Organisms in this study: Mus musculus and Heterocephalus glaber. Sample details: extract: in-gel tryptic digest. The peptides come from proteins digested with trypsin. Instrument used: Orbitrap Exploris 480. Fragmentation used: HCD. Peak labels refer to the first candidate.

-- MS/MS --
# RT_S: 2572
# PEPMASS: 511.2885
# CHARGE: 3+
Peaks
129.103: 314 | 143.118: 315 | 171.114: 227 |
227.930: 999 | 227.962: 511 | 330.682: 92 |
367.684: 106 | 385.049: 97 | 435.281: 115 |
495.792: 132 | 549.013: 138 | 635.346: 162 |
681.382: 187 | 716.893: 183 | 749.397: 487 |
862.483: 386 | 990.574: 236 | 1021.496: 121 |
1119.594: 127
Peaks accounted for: 143.118 is a2+ | 171.114 is b2+ | 495.792 is y8++ | 635.346 is y5+ | 681.382 is y11++ | 716.893 is y12++ | 749.397 is y6+ | 862.483 is y7+ | 990.574 is y8+ | 1119.594 is y9+
Suggested sequence: VAELEKINAEFLR
Estimated confidence: confident, 99%
Molecular formula: C69H114N18O21; Calculated mass: 1530.8406 Da; Matched intensity: 49%; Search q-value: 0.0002; Observed mass: 1530.844 Da; Stretches of unproven order: E3-L4, A9-R13